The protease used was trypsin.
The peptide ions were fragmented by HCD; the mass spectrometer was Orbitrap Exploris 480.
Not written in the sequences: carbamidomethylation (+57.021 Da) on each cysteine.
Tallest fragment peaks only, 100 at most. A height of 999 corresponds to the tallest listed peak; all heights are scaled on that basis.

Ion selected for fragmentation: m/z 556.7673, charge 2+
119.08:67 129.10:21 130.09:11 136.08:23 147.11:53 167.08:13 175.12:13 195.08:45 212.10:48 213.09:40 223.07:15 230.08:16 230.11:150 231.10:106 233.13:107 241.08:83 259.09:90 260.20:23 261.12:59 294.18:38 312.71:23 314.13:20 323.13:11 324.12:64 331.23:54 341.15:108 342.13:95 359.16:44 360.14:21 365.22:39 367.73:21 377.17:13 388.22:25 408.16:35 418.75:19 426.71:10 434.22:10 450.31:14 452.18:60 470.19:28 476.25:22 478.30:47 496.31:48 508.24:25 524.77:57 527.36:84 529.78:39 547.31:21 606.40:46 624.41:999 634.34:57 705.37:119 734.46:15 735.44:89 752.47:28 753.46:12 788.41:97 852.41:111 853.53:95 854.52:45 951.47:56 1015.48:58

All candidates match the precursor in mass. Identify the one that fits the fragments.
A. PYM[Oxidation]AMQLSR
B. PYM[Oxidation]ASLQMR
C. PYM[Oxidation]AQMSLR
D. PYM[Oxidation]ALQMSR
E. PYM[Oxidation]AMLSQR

It is B, PYM[Oxidation]ASLQMR. Counting the matched b and y ions gives 9 for A, 11 for B, 9 for C, 9 for D and 9 for E.

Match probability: 99%
Peak identities: 136.08 (Y immonium), 175.12 (y1), 233.13 (a2), 261.12 (b2), 408.16 (b3), 426.71 (y7^2), 434.22 (y3), 508.24 (y8^2), 524.77 (p-CH4SO^2), 547.31 (y4), 634.34 (y5), 705.37 (y6), 788.41 (y7-CH4SO), 852.41 (y7), 951.47 (y8-CH4SO), 1015.48 (y8)